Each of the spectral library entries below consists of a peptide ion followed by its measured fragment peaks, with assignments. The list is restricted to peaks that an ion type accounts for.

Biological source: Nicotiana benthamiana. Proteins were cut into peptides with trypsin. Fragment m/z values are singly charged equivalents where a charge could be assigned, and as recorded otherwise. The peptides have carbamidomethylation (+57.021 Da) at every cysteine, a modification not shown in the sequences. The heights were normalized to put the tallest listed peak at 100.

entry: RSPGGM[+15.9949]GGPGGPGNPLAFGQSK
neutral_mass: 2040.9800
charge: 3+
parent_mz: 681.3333
peaks:
  716.3134: 100  # b8
  847.4657: 88  # y8
  129.1020: 78  # y1-H2O
  637.3300: 73  # y6
  566.2933: 38  # y5
  269.1244: 37  # PGN internal
  419.2242: 33  # y4
  927.4091: 29  # b11
  602.2712: 26  # b6
  1196.5302: 25  # b14 M+1
  120.0807: 24  # immonium F
  1326.6812: 22  # y14
  147.1127: 22  # y1
  1195.5219: 20  # b14
  234.1447: 19  # y2
  455.2362: 19  # b5
  212.1025: 18  # PGG internal
  244.1406: 17  # b2
  1115.5820: 17  # y11
Est. probability: 99%

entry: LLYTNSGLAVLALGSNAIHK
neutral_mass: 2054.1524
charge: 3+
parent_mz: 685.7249
peaks:
  199.1804: 100  # a2
  726.3885: 85  # y7
  910.5105: 77  # y9
  1023.5943: 64  # y10
  839.4726: 63  # y8
  136.0756: 61  # immonium Y
  227.1753: 59  # b2
  1828.9904: 51  # y18
  1122.6594: 31  # y11
  1193.7014: 30  # y12
  1665.9287: 28  # y17
  284.1721: 23  # y2
  1032.5725: 20  # b10
  147.1127: 19  # y1
  1564.8810: 19  # y16
  1810.9755: 17  # y18-H2O
  129.1021: 15  # y1-H2O
  1363.8099: 15  # y14
  933.5043: 14  # b9
  669.3714: 12  # y6
Est. probability: 99%

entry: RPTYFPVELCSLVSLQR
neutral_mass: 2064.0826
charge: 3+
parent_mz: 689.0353
peaks:
  990.5036: 100  # b8
  962.5081: 56  # y8
  665.3398: 52  # b5
  602.3616: 51  # y5
  802.4778: 51  # y7
  503.2934: 43  # y4
  1103.5879: 39  # b9
  861.4612: 37  # b7
  1075.5922: 23  # y9
  762.3930: 22  # b6
  715.4451: 21  # y6
  120.0806: 15  # immonium F
  133.0429: 13  # immonium C(cam)
  1204.6342: 11  # y10
  175.1187: 10  # y1
  102.0548: 10  # immonium E
  1332.6381: 9  # b11-H2O
  326.1708: 9  # PVE internal
  1350.6493: 7  # b11
  416.2616: 7  # y3
  833.4665: 7  # a7
  518.2719: 7  # b4
  1263.6198: 7  # b10
  197.1284: 5  # PV internal
  136.0755: 5  # immonium Y
  303.1775: 5  # y2
  169.1334: 4  # PV-CO internal
  173.1284: 4  # SL-CO internal
  215.1389: 4  # EL-CO internal
  637.3445: 4  # a5
  201.1231: 4  # SL internal
  243.1340: 3  # EL internal
Est. probability: 99%